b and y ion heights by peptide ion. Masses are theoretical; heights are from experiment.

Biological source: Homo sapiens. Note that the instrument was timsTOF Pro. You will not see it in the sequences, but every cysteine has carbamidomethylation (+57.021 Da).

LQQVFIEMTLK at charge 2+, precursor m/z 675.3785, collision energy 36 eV
260.197 36 y2; 361.245 57 y3; 370.208 70 b3; 492.285 47 y4; 621.328 22 y5; 734.412 68 y6; 881.480 100 y7; 980.549 57 y8; 1108.607 36 y9

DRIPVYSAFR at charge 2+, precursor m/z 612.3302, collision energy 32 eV
643.320 89 y5; 742.388 39 y6; 744.404 32 b6; 831.436 66 b7; 839.441 75 y7; 902.473 100 b8; 952.525 75 y8; 1049.542 45 b9

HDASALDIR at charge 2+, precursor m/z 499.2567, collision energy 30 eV
288.203 69 y2; 403.230 95 y3; 516.314 100 y4; 587.351 50 y5; 595.283 92 b6; 674.383 42 y6

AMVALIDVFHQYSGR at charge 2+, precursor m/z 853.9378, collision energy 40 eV
302.153 64 b3; 373.190 100 b4; 486.274 65 b5; 599.359 60 b6; 610.294 19 y5; 714.385 56 b7; 747.353 35 y6; 813.454 17 b8; 894.422 72 y7; 993.490 28 y8;
1108.517 54 y9; 1221.601 32 y10; 1334.685 46 y11; 1405.722 65 y12

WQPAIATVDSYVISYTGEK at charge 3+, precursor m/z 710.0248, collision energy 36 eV
315.145 68 b2; 333.177 90 y3; 434.225 70 y4; 483.235 17 b4; 596.319 83 b5; 597.288 74 y5; 667.356 100 b6; 684.320 90 y6; 768.404 44 b7; 797.404 85 y7;
896.472 35 y8; 982.499 25 b9; 1059.536 46 y9; 1146.568 51 y10; 1261.595 9 y11; 1532.748 40 y14